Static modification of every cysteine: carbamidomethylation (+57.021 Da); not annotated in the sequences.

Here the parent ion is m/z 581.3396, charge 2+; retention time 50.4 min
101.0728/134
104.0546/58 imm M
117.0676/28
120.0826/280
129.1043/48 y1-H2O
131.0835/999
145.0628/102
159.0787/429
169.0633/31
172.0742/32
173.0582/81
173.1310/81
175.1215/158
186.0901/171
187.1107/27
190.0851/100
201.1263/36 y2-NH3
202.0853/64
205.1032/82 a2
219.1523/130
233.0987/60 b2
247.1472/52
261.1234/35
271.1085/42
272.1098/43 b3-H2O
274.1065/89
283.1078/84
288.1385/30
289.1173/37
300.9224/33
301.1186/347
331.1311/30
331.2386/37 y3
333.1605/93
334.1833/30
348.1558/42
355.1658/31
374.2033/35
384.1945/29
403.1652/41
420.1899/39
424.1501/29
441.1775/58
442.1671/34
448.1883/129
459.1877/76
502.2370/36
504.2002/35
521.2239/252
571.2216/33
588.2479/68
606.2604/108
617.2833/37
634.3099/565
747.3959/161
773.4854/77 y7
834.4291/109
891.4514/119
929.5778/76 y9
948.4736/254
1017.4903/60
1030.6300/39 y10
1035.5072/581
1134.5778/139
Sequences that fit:
#1 MTGVTDIIIAK	0.90
Modifications: none; Monoisotopic mass: 1160.6475 Da; Intensity explained: 8%; Bonds covered: 4 of 10; Source protein: histidine kinase (kdpD, A0A1D2KNF9); Observed mass: 1160.665 Da

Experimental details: Recorded for this sample: material: bacterial cells; medium: meat simulation medium; time: exponential growth phase. Proteins were digested with trypsin. Fragmentation: HCD; instrument: Q Exactive HF-X.